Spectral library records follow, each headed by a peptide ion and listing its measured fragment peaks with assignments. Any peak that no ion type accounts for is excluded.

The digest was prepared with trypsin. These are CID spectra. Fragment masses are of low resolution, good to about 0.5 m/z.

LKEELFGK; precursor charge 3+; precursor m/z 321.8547
m/z: 120.10; Int: 0.085 imm F
m/z: 129.06; Int: 0.095 y1-H2O
m/z: 147.08; Int: 0.028 y1
m/z: 176.07; Int: 0.167 y3(2+)
m/z: 204.10; Int: 0.244 y2
m/z: 232.59; Int: 0.085 y4(2+)
m/z: 242.22; Int: 0.033 b2
m/z: 284.32; Int: 0.279 y7(3+)
m/z: 298.30; Int: 0.123 b5-H2O(2+)
m/z: 307.25; Int: 0.528 b5(2+)
m/z: 315.97; Int: 0.150 prec-H2O(3+)
m/z: 351.23; Int: 1.000 y3
m/z: 352.28; Int: 0.157 y3 13C
m/z: 416.86; Int: 0.100 y7-H2O(2+)
m/z: 425.83; Int: 0.723 y7(2+)
m/z: 464.32; Int: 0.075 y4
m/z: 500.25; Int: 0.203 b4
m/z: 501.24; Int: 0.033 b4 13C
m/z: 613.44; Int: 0.097 b5
m/z: 614.41; Int: 0.030 b5 13C
Reliability: 0.99